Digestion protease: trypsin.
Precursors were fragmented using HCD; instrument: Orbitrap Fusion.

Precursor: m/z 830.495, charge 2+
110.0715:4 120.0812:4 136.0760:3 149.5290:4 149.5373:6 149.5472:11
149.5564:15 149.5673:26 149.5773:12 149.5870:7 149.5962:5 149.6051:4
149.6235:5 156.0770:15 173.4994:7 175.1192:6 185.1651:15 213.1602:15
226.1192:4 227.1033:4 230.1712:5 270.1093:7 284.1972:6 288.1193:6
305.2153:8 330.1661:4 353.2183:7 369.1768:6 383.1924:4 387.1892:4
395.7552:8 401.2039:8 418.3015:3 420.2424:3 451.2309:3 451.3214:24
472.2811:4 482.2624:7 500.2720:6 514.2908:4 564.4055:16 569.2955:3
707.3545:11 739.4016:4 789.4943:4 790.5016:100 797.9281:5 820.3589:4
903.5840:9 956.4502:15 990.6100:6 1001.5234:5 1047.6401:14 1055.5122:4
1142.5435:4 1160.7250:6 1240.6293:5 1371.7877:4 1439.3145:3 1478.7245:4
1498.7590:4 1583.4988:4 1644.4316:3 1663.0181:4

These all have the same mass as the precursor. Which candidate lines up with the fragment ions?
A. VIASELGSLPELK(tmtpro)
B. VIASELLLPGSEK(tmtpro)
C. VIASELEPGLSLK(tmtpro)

Option A: VIASELGSLPELK(tmtpro). For the b and y ions, the match counts are 10 for A, 6 for B and 7 for C.

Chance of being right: 0.99
Peak labels:
ion	m/z
y4	790.5016
y1	451.3214
y2	564.4055
a2	185.1651
b2	213.1602
y7	1047.6401
y5	903.5840
int IASE	401.2039
tag ion	305.2153
int ASE-H2O	270.1093
b5-H2O	482.2624
b4-H2O	353.2183
y6	990.6100
y8	1160.7250
b3	284.1972
b5	500.2720
int ASE	288.1193
a5	472.2811
int SEL	330.1661
int PE	227.1033
b8-H2O	739.4016
int SELG	387.1892